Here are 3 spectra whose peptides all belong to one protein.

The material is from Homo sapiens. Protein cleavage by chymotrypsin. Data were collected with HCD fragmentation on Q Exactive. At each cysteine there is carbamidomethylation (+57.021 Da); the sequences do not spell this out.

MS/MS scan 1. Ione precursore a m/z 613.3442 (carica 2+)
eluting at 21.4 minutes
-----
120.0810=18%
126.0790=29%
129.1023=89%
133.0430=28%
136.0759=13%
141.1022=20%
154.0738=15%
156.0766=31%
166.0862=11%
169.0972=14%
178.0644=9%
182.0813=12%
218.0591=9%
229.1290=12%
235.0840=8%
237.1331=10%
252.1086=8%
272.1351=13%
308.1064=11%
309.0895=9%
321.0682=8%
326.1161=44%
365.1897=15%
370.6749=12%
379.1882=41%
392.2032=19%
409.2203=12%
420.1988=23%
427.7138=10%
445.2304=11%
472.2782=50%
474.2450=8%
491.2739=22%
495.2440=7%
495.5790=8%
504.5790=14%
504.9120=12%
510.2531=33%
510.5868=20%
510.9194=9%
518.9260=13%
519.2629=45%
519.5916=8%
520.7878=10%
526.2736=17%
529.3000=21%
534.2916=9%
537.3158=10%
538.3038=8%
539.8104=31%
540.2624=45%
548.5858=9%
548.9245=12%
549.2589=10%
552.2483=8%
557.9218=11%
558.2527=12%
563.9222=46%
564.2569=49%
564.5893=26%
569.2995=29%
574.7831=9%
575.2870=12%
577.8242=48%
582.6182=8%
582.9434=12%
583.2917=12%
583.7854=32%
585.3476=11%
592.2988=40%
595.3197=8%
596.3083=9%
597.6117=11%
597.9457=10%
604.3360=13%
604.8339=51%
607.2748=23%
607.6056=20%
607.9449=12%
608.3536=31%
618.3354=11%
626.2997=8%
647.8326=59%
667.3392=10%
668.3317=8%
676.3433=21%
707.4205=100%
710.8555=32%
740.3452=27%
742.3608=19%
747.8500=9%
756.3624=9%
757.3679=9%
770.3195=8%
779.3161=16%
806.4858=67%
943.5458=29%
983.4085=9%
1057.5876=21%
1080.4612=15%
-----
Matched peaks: y1 +F 166.0862 | y3 +SR 409.2203 | y4 +K 537.3158 | y5 +A 608.3536 | y6 +V 707.4205 | y7 +V 806.4858 | y8 +H 943.5458 | y8 2+ 472.2782 | y9 +N 1057.5876 | y9 2+ 529.3000 | y10 2+ +P 577.8242 | b2 +AP 169.0972 | b4 +NH 420.1988 | b5 +V 519.2629 | b6 +V 618.3354 | y9-NH3 2+ 520.7878 | a2 141.1022 | a4 392.2032 | a5 491.2739 | precursor-H2O 2+ 604.3360 | precursor-NH3 2+ 604.8339 | imm. F 120.0810
Possible sequences:
  APNHVVAKSRF: confident, 99%

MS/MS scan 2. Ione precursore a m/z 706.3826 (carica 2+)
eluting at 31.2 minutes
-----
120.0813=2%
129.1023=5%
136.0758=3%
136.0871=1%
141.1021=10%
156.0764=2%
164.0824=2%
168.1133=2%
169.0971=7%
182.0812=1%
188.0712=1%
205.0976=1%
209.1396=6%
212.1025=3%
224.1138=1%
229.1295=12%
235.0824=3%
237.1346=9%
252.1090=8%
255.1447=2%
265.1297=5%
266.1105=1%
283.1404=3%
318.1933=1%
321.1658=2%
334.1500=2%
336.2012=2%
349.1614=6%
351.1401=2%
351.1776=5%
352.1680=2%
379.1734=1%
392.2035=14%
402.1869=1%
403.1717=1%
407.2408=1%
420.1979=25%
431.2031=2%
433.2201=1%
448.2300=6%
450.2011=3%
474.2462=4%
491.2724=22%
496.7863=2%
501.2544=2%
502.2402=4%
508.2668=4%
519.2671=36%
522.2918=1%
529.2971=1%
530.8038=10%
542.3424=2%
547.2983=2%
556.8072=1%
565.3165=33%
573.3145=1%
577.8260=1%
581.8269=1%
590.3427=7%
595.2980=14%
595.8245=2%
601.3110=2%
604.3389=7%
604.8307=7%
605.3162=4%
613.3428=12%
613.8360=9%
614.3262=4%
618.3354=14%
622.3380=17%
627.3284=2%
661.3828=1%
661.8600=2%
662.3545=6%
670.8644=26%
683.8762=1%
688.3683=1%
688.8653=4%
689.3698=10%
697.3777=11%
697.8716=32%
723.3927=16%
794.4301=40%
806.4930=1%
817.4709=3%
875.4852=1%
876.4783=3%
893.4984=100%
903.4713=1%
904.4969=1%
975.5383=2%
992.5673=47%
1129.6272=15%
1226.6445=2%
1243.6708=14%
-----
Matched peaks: y1 +W 205.0976 | y2 +F 352.1680 | y3 +R 508.2668 | y4 +S 595.2980 | y5 +K 723.3927 | y6 +A 794.4301 | y7 +V 893.4984 | y8 +V 992.5673 | y8 2+ 496.7863 | y9 +H 1129.6272 | y9 2+ 565.3165 | y10 +N 1243.6708 | y10 2+ 622.3380 | y11 2+ +P 670.8644 | b2 +AP 169.0971 | b3 +N 283.1404 | b4 +H 420.1979 | b5 +V 519.2671 | b6 +V 618.3354 | b7 +A 689.3698 | b8 +K 817.4709 | b9 +S 904.4969 | b10 2+ +R 530.8038 | b11 2+ +F 604.3389 | y7-H2O 875.4852 | y7-NH3 876.4783 | y8-NH3 975.5383 | y9-NH3 2+ 556.8072 | y10-NH3 1226.6445 | y11-H2O 2+ 661.8600 | y11-NH3 2+ 662.3545 | b3-H2O 265.1297 | b3-NH3 266.1105 | b4-H2O 402.1869 | b4-NH3 403.1717 | b5-H2O 501.2544 | b5-NH3 502.2402 | b6-NH3 601.3110 | b10-NH3 2+ 522.2918 | b11-NH3 2+ 595.8245 | a2 141.1021 | a3 255.1447 | a4 392.2035 | a5 491.2724 | a6 590.3427 | precursor-H2O 2+ 697.3777 | precursor-NH3 2+ 697.8716 | HV-CO internal 209.1396 | PN internal 212.1025 | NH-CO internal 224.1138 | HV internal 237.1346 | NH internal 252.1090 | HVV internal 336.2012 | PNH internal 349.1614 | NHV internal 351.1776 | HVVA internal 407.2408 | PNHV internal 448.2300 | PNHVV internal 547.2983 | imm. F 120.0813
Possible sequences:
  APNHVVAKSRFW: confident, 99%

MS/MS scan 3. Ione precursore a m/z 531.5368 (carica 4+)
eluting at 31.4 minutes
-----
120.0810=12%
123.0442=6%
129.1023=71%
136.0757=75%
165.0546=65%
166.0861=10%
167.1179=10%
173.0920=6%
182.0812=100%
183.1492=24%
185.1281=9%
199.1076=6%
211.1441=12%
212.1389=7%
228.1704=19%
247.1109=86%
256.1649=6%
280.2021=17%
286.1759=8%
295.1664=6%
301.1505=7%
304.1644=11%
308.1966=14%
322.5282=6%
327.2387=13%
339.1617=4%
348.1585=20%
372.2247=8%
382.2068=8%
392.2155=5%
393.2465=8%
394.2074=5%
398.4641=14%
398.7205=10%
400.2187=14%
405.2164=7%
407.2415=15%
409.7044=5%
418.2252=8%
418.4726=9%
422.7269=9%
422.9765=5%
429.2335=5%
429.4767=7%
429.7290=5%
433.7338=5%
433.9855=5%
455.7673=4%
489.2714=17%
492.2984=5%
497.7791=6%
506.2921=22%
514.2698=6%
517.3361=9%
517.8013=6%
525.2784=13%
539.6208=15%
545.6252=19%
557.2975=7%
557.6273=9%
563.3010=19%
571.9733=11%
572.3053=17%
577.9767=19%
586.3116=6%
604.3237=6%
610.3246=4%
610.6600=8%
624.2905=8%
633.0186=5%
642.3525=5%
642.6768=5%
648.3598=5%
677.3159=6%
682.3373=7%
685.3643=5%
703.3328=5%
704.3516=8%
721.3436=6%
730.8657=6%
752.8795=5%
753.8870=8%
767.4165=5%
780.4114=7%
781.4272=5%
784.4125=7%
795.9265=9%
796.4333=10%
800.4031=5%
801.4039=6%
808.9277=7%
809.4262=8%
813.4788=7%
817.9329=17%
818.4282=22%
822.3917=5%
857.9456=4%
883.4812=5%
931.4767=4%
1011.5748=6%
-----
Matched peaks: y1 +Y 182.0812 | y2 +L 295.1664 | y3 +P 392.2155 | y4 +P 489.2714 | b2 +KV 228.1704 | b3 +V 327.2387 | b7 813.4788 | b7 2+ 407.2415 | b8 2+ +P 455.7673 | b9 +T 1011.5748 | b9 2+ 506.2921 | b13 2+ 767.4165 | b14 2+ +T 817.9329 | b14 3+ 545.6252 | b15 3+ +P 577.9767 | b16 3+ +P 610.3246 | y5-H2O 572.3053 | b2-NH3 211.1441 | b9-NH3 2+ 497.7791 | b14-H2O 2+ 808.9277 | b14-NH3 2+ 809.4262 | b15-NH3 2+ 857.9456 | VVG internal 256.1649 | PPL internal 308.1966 | PKCHT internal 624.2905 | PTPKCH internal 721.3436 | imm. Y 136.0757 | b16 3+ isotope 610.6600 | b14 2+ isotope 818.4282
Possible sequences:
  KVVGRCLPTPKCHTPPLY: confident, 99%

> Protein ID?
Large ribosomal subunit protein eL20 (RPL18A, Q02543).

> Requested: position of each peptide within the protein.
KVVGRCLPTPKCHTPPLY (11-28), APNHVVAKSRF (34-44), APNHVVAKSRFW (34-45).

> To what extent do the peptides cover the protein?
They cover 17% of the protein, 30 of its 176 residues.